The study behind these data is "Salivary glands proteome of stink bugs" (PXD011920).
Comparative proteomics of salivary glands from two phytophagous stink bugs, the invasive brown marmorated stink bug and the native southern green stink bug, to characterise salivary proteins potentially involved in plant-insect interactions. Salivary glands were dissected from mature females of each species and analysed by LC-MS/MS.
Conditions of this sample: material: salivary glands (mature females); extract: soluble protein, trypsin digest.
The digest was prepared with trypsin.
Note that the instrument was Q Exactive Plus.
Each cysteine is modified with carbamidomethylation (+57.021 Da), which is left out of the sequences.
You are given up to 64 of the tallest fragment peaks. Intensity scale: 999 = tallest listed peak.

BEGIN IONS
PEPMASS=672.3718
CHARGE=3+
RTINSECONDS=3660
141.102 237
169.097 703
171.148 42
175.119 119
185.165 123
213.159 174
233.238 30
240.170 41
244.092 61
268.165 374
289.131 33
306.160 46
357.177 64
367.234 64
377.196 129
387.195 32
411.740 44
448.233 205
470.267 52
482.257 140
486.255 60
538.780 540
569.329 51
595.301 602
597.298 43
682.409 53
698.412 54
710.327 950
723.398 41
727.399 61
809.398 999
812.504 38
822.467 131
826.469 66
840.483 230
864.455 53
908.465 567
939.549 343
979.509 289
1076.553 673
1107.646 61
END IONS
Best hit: VLLQDLTGVPAVVDFAAMR (prob. 95%)
Formula: C91H151N23O26S
Intensity explained: 92%
Bonds covered: 14 of 18
Order taken from the database: V1-L2, L3-D5, T7-G8
Fragment ions:
m/z 175.12: y1+
m/z 306.16: y2+
m/z 377.20: y3+
m/z 448.23: y4+
m/z 595.30: y5+
m/z 710.33: y6+
m/z 809.40: y7+
m/z 908.47: y8+
m/z 979.51: y9+
m/z 1076.55: y10+
m/z 538.78: y10++
m/z 213.16: b2+
m/z 569.33: b5+
m/z 682.41: b6+
m/z 840.48: b8+
m/z 939.55: b9+
m/z 1107.65: b11+
m/z 289.13: y2-NH3+
m/z 822.47: b8-H2O+
m/z 185.17: a2+
m/z 141.10: internal PA-CO
m/z 169.10: internal PA
m/z 244.09: internal QD
m/z 268.17: internal VPA
m/z 357.18: internal LQD
m/z 367.23: internal VPAV
m/z 482.26: internal PAVVD